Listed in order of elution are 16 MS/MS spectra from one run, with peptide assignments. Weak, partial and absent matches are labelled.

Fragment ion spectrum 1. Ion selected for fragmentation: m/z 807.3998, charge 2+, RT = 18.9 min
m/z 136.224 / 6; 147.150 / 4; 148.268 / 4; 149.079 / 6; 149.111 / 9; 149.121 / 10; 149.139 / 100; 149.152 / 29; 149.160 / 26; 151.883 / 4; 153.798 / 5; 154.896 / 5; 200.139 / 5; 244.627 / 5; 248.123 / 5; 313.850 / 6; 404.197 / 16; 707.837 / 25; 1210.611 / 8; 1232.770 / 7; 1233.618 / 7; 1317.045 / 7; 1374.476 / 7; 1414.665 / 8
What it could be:
* AKPTGSGKEEGPAPC(+57.02)K, probability 0.60
Observed mass: 1612.785 Da
Explained peaks:
404.20 y3 +PC(+57.02)K
1414.67 y14
707.84 y14++
200.14 b2 +AK
1210.61 b13

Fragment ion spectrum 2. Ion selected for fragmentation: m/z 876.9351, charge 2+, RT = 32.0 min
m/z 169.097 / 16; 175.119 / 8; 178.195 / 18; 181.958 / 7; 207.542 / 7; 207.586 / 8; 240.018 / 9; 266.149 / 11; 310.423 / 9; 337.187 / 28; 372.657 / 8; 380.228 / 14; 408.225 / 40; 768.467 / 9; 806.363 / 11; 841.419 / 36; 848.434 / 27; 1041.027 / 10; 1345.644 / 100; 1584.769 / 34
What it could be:
* APPAAPAAEEPGNPGGPPR, probability 0.90
Molecular formula: C76H117N23O25
Calculated mass: 1751.8591 Da
Precursor mass error: -2.0 ppm
Share of listed intensity explained: 77%
Bonds covered: 7 of 18
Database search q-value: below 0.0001
Observed mass: 1751.856 Da
Explained peaks:
175.12 y1 +R
848.43 y9
1345.64 y14
1584.77 y17 +PAA
841.42 y18++ +P
169.10 b2 +AP
266.15 b3 +P
337.19 b4 +A
408.23 b5 +A
380.23 a5

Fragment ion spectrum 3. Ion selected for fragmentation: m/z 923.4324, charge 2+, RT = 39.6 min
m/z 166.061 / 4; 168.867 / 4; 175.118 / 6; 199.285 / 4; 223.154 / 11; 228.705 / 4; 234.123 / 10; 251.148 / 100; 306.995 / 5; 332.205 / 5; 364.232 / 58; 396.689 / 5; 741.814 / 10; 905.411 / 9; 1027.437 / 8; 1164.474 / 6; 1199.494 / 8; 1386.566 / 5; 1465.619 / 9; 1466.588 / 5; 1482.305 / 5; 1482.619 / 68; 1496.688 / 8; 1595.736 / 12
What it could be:
* LHIPWGDNSNQQHGDK, probability 0.90
Molecular formula: C79H116N26O26
Calculated mass: 1844.8554 Da
Precursor mass error: -2.8 ppm
Share of listed intensity explained: 71%
Bonds covered: 4 of 15
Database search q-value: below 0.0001
Observed mass: 1844.850 Da
Explained peaks:
1027.44 y9
1199.49 y11 +GD
1482.62 y13 +PW
741.81 y13++
251.15 b2 +LH
364.23 b3 +I
223.15 a2

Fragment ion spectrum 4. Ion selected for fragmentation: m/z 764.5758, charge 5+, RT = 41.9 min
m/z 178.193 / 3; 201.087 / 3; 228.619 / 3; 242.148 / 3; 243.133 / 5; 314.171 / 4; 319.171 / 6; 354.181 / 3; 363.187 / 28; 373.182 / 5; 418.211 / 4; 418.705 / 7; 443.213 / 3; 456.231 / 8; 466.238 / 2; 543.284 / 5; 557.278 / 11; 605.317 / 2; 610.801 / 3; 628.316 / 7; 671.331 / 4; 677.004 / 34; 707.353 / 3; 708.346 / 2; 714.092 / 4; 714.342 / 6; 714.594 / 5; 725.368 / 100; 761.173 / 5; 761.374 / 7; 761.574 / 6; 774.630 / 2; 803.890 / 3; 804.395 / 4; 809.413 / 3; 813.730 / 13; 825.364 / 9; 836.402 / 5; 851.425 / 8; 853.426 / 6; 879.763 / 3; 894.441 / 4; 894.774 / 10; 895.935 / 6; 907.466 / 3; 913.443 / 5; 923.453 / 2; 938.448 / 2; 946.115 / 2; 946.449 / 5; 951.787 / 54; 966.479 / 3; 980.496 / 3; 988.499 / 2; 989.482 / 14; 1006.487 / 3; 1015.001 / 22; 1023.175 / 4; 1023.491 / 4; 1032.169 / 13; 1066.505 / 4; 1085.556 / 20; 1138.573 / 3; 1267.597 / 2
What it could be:
* TDRPLPENPYHSRPRPDPSPEIEGDLQPATHGSR, probability 0.90
Molecular formula: C163H252N52O55
Calculated mass: 3817.8521 Da
Precursor mass error: -2.5 ppm
Share of listed intensity explained: 79%
Bonds covered: 16 of 33
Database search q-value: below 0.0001
Observed mass: 3817.843 Da
Explained peaks:
319.17 y3 +GSR
456.23 y4 +H
228.62 y4++
557.28 y5 +T
628.32 y6 +A
725.37 y7 +P
363.19 y7++
853.43 y8 +Q
1267.60 y12
803.89 y15++ +PEI
895.94 y17++ +PS
373.18 b3 +TDR
809.41 b7
923.45 b8 +N
1015.00 b17++
677.00 b17+++
813.73 b21+++
851.43 b22+++ +I
894.44 b23+++ +E
913.44 b24+++ +G
951.79 b25+++ +D
989.48 b26+++ +L
1032.17 b27+++ +Q
707.35 y7-H2O
708.35 y7-NH3
354.18 y7-H2O++
836.40 y8-NH3
418.21 y8-H2O++
418.71 y8-NH3++
1006.49 b17-NH3++
761.17 precursor-NH3^5
242.15 LQ internal
243.13 EI internal
466.24 PRPD internal
761.37 precursor-NH3^5 isotope
761.57 precursor-NH3^5 2nd isotope
804.40 y15++ isotope
894.77 b23+++ isotope

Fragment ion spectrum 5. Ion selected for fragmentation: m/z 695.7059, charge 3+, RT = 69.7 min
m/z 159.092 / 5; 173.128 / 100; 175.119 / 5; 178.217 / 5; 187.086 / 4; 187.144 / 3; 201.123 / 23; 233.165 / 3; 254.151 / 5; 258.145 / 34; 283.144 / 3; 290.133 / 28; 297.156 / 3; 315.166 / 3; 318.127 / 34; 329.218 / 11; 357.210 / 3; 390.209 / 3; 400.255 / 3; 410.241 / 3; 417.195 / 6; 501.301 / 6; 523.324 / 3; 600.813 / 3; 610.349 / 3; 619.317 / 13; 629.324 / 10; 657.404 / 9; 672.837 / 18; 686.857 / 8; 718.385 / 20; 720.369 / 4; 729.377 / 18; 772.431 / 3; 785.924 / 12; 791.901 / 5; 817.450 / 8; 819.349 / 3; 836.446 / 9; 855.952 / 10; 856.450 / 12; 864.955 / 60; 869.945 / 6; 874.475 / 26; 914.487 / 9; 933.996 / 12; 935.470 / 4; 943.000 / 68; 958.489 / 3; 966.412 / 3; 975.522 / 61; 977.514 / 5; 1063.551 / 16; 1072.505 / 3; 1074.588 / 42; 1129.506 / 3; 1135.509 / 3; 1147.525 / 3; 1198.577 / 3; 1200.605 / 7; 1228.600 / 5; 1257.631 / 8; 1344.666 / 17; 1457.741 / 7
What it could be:
* SIGVGTLLSGHSGFDRPSAVK, probability 0.99
Molecular formula: C91H149N27O29
Calculated mass: 2084.1015 Da
Precursor mass error: -2.7 ppm
Share of listed intensity explained: 59%
Bonds covered: 13 of 20
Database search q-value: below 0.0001
Observed mass: 2084.096 Da
Explained peaks:
501.30 y5
657.40 y6 +R
772.43 y7 +D
1063.55 y10 +SGF
1200.61 y11 +H
600.81 y11++
1257.63 y12 +G
629.32 y12++
1344.67 y13 +S
672.84 y13++
1457.74 y14 +L
729.38 y14++
785.92 y15++ +L
836.45 y16++ +T
864.96 y17++ +G
914.49 y18++ +V
943.00 y19++ +G
201.12 b2 +SI
258.15 b3 +G
357.21 b4 +V
720.37 y14-H2O++
855.95 y17-H2O++
856.45 y17-NH3++
934.00 y19-H2O++
610.35 b7-H2O
173.13 a2
329.22 a4
315.17 GVGT internal

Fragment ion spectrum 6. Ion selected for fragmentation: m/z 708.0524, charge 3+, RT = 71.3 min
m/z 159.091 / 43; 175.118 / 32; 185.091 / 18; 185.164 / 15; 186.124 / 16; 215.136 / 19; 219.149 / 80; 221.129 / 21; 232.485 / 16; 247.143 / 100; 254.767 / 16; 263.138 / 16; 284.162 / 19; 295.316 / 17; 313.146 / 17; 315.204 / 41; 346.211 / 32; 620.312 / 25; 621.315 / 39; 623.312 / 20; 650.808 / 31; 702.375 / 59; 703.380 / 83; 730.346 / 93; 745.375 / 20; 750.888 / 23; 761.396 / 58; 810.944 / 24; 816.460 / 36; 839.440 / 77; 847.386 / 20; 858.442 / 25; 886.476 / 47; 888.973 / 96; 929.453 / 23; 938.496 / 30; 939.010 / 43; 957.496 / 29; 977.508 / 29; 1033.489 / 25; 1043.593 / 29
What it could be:
* VFVVGVGMTKFVKPGAENSR, probability 0.90
Molecular formula: C96H156N26O26S
Calculated mass: 2121.1405 Da
Precursor mass error: -2.4 ppm
Share of listed intensity explained: 47%
Bonds covered: 8 of 19
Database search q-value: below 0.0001
Observed mass: 2121.135 Da
Explained peaks:
175.12 y1 +R
730.35 y7
858.44 y8 +K
957.50 y9 +V
761.40 y14++
839.44 y16++ +GV
888.97 y17++ +V
938.50 y18++ +V
247.14 b2 +VF
346.21 b3 +V
219.15 a2
702.38 precursor-NH3+++

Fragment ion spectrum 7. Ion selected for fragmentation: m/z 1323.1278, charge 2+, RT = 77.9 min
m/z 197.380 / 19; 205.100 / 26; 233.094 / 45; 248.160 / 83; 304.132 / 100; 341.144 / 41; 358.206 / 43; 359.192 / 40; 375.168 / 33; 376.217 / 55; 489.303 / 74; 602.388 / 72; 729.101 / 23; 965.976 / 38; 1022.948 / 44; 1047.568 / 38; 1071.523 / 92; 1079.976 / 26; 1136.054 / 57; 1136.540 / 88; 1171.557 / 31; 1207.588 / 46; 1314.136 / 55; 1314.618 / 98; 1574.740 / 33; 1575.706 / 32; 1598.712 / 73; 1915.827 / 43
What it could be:
* TMAAPQDSLRPGEEDEGMQLLQTK, probability 0.90
Molecular formula: C109H181N31O41S2
Calculated mass: 2644.2473 Da
Precursor mass error: -2.4 ppm
Share of listed intensity explained: 84%
Bonds covered: 11 of 23
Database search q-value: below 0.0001
Observed mass: 2644.241 Da
Explained peaks:
248.16 y2 +TK
376.22 y3 +Q
489.30 y4 +L
602.39 y5 +L
1047.57 y9
1574.74 y14
965.98 y17++ +SLR
1136.05 y20++ +PQD
1171.56 y21++ +A
233.09 b2 +TM
304.13 b3 +A
375.17 b4 +A
1071.52 b10
1598.71 b15
1915.83 b18 +EGM
358.21 y3-H2O
359.19 y3-NH3
1207.59 b12-H2O
205.10 a2
1314.14 precursor-H2O++
1314.62 precursor-NH3++
341.14 PQD internal

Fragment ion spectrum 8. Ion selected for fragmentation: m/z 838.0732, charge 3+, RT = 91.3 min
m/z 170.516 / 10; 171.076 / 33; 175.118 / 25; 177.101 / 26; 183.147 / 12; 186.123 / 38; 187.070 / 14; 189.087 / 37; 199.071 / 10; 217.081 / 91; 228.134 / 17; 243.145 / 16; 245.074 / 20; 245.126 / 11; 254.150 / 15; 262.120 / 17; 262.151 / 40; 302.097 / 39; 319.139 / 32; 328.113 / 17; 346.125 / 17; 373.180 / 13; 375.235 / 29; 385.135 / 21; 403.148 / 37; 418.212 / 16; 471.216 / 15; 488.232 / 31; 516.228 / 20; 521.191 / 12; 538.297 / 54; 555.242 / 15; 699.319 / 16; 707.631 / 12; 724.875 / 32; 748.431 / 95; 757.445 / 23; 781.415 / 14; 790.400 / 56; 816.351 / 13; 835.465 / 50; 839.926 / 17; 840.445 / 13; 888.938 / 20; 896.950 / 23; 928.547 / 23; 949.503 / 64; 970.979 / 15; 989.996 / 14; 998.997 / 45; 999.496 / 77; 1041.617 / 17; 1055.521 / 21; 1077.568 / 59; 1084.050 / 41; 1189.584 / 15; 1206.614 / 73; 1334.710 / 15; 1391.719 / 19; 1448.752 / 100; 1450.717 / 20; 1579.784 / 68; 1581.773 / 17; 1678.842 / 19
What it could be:
* TDEGLGFNVMGGKEQNSPIYISR, probability 0.99
Molecular formula: C108H170N30O37S
Calculated mass: 2511.2064 Da
Precursor mass error: -3.4 ppm
Share of listed intensity explained: 81%
Bonds covered: 19 of 22
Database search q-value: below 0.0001
Observed mass: 2511.198 Da
Explained peaks:
175.12 y1 +R
262.15 y2 +S
375.24 y3 +I
538.30 y4 +Y
748.43 y6 +PI
835.47 y7 +S
949.50 y8 +N
1077.57 y9 +Q
1206.61 y10 +E
1334.71 y11 +K
1391.72 y12 +G
1448.75 y13 +G
724.88 y13++
1579.78 y14 +M
790.40 y14++
1678.84 y15 +V
839.93 y15++
896.95 y16++ +N
999.00 y18++ +GF
1084.05 y20++ +GL
217.08 b2 +TD
346.13 b3 +E
403.15 b4 +G
516.23 b5 +L
245.13 y2-NH3
1189.58 y10-NH3
990.00 y18-H2O++
199.07 b2-H2O
328.11 b3-H2O
385.14 b4-H2O
555.24 b6-H2O
816.35 b8-H2O
189.09 a2
488.23 a5
186.12 GK internal
187.07 EG internal
228.13 GLG internal
243.15 GGK internal
245.07 DE internal
262.12 FN internal
302.10 DEG internal
319.14 GFN internal
999.50 y18++ isotope

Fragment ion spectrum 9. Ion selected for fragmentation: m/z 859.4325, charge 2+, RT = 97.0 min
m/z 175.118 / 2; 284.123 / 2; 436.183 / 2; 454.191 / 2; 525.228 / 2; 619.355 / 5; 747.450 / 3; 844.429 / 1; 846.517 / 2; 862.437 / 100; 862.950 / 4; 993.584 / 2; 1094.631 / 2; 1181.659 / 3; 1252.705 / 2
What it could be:
* QWPTKSQTDRGASAGK, probability 0.60
Observed mass: 1716.850 Da
Explained peaks:
862.44 y9
844.43 y9-H2O

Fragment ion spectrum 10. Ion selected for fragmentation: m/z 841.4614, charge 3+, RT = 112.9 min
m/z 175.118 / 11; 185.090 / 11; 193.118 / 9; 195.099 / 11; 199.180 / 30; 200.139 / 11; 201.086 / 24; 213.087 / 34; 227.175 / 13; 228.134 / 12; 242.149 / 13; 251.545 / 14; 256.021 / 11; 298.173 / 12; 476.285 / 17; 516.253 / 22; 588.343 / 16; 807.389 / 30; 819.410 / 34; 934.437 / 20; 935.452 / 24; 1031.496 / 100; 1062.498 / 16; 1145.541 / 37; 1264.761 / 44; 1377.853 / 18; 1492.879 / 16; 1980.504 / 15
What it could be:
* LLSPGARLITIEINPDC(+57.02)AAITQR, probability 0.90
Molecular formula: C109H188N32O34S
Calculated mass: 2521.3686 Da
Precursor mass error: -2.5 ppm
Share of listed intensity explained: 66%
Bonds covered: 8 of 22
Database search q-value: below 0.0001
Observed mass: 2521.362 Da
Explained peaks:
175.12 y1 +R
588.34 y5
819.41 y7 +C(+57.02)A
934.44 y8 +D
1031.50 y9 +P
516.25 y9++
1145.54 y10 +N
227.18 b2 +LL
1264.76 b12
1377.85 b13 +I
199.18 a2
200.14 IN-CO internal
213.09 PD internal
228.13 IN internal
298.17 LSP internal

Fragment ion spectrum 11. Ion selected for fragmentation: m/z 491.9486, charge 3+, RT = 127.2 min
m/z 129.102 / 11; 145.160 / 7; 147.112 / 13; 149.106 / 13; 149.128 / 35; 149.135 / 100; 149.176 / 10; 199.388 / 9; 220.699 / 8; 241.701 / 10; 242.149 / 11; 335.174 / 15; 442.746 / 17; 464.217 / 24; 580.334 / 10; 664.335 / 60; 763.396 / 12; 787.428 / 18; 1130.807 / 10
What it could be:
* IQVLGSLVSLEMGK, probability 0.90
Molecular formula: C65H116N16O20S
Calculated mass: 1472.8273 Da
Precursor mass error: -2.2 ppm
Share of listed intensity explained: 37%
Bonds covered: 6 of 13
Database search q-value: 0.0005
Observed mass: 1472.824 Da
Explained peaks:
147.11 y1 +K
335.17 y3 +MG
464.22 y4 +E
664.34 y6 +SL
763.40 y7 +V
242.15 b2 +IQ
129.10 y1-H2O

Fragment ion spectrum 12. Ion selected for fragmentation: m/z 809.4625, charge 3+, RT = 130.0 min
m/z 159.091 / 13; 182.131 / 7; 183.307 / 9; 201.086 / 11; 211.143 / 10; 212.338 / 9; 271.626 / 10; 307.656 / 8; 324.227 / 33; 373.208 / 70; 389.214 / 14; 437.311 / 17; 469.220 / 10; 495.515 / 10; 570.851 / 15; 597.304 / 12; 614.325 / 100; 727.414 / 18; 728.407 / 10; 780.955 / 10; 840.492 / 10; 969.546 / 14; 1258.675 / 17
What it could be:
* KLALKTIDWVAFAEIIPQNQK, probability 0.90
Molecular formula: C114H184N28O30
Calculated mass: 2425.3733 Da
Precursor mass error: -3.1 ppm
Share of listed intensity explained: 58%
Bonds covered: 6 of 20
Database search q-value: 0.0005
Observed mass: 2425.366 Da
Explained peaks:
389.21 y3 +NQK
614.33 y5 +PQ
727.41 y6 +I
840.49 y7 +I
969.55 y8 +E
1258.68 y11 +AFA
597.30 y5-NH3
201.09 AE internal
211.14 IP internal
324.23 IIP internal
159.09 imm(W)

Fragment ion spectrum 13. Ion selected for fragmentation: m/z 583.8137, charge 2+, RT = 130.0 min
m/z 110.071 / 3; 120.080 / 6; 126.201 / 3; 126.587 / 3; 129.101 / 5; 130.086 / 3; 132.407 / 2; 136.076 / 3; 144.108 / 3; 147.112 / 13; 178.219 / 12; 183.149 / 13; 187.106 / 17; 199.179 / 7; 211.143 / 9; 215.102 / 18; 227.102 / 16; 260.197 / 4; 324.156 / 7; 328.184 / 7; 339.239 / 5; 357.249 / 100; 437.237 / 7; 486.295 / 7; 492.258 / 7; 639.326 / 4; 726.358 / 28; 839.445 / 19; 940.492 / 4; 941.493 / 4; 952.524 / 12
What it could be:
* DVLLSFVMSR, probability 0.99
Molecular formula: C52H87N13O15S
Calculated mass: 1165.6165 Da
Precursor mass error: -3.2 ppm
Share of listed intensity explained: 34%
Bonds covered: 5 of 9
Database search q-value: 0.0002
Observed mass: 1165.613 Da
Explained peaks:
492.26 y4
639.33 y5 +F
726.36 y6 +S
839.45 y7 +L
952.52 y8 +L
215.10 b2 +DV
328.18 b3 +L
187.11 a2
120.08 imm(F)

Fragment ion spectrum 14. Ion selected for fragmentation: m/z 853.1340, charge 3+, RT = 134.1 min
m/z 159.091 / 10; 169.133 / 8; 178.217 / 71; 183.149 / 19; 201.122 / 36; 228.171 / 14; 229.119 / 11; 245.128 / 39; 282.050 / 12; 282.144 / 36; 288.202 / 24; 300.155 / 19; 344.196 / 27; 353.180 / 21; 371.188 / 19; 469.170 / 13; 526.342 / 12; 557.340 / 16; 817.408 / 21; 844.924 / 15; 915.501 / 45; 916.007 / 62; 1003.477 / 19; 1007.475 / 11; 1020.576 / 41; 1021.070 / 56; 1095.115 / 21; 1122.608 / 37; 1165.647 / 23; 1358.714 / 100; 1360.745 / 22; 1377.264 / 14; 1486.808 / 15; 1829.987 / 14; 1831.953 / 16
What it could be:
* EVAAFPLPFVKPENKFWPTIAR, probability 0.90
Molecular formula: C125H185N29O29
Calculated mass: 2556.3893 Da
Precursor mass error: -3.6 ppm
Share of listed intensity explained: 62%
Bonds covered: 8 of 21
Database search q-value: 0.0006
Observed mass: 2556.380 Da
Explained peaks:
557.34 y5
1358.71 y11
1486.81 y12 +K
1829.99 y15 +PFV
915.50 y15++
1020.58 y17++ +PL
229.12 b2 +EV
300.16 b3 +A
371.19 b4 +A
282.14 b3-H2O
353.18 b4-H2O
201.12 a2
228.17 VK internal
245.13 FP internal
344.20 PFV internal
159.09 imm(W)
916.01 y15++ isotope
1021.07 y17++ isotope

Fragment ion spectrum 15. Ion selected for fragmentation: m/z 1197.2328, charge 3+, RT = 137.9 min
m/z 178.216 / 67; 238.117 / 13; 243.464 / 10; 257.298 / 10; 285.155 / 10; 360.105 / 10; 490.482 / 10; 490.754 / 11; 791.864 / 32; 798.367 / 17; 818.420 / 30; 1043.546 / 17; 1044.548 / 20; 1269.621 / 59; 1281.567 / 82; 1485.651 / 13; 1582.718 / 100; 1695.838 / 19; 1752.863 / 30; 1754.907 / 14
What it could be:
* (+42.01)-MDFLLRPQPEPESLGPGTPGFPEQEEDELHR, probability 0.90
Molecular formula: C158H237N41O53S
Calculated mass: 3588.6831 Da
Precursor mass error: -1.8 ppm
Share of listed intensity explained: 73%
Bonds covered: 9 of 30
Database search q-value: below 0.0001
Observed mass: 3588.677 Da
Explained peaks:
798.37 y6
1281.57 y10
1485.65 y12 +GF
1582.72 y13 +P
791.86 y13++
818.42 b6
1043.55 b8 +PQ
1269.62 b10 +PE
1695.84 b14
1752.86 b15 +G
1044.55 b8 isotope

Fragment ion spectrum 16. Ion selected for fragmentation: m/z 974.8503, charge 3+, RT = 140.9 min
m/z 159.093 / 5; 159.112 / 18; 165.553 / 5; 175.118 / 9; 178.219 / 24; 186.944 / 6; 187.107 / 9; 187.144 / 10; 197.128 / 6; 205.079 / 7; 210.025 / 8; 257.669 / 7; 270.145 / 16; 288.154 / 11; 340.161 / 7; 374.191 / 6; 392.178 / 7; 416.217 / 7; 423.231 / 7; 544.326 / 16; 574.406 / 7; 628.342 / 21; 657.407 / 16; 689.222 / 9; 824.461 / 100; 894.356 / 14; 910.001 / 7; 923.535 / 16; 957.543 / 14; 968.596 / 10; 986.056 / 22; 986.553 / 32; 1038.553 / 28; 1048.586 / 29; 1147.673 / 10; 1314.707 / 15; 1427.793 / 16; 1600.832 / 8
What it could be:
* SVTIC(+57.02)DYLPPHLVIYIDVPVPEVQR, probability 0.90
Molecular formula: C135H212N32O38S
Calculated mass: 2921.5361 Da
Precursor mass error: -2.4 ppm
Share of listed intensity explained: 62%
Bonds covered: 10 of 24
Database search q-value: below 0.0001
Observed mass: 2921.529 Da
Explained peaks:
175.12 y1 +R
628.34 y5
824.46 y7 +PV
923.54 y8 +V
1038.55 y9 +D
1314.71 y11 +YI
1427.79 y12 +I
986.06 y17++
187.11 b2 +SV
288.15 b3 +T
270.15 b3-H2O
159.11 a2
197.13 VP internal
544.33 PPHLV internal
657.41 PPHLVI internal
986.55 y17++ isotope

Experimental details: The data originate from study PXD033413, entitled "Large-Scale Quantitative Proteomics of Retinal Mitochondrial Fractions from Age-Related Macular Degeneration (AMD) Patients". The sample material stems from Homo sapiens. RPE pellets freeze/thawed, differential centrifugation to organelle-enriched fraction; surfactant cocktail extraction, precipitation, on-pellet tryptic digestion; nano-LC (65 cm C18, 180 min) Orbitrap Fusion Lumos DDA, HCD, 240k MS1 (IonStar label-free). Experimental condition: material: retinal pigment epithelium, organelle-enriched fraction; clinical group: no AMD (Minnesota Grading System stage 1). Digestion enzyme: trypsin. Mass spectrometer used: Orbitrap Fusion Lumos.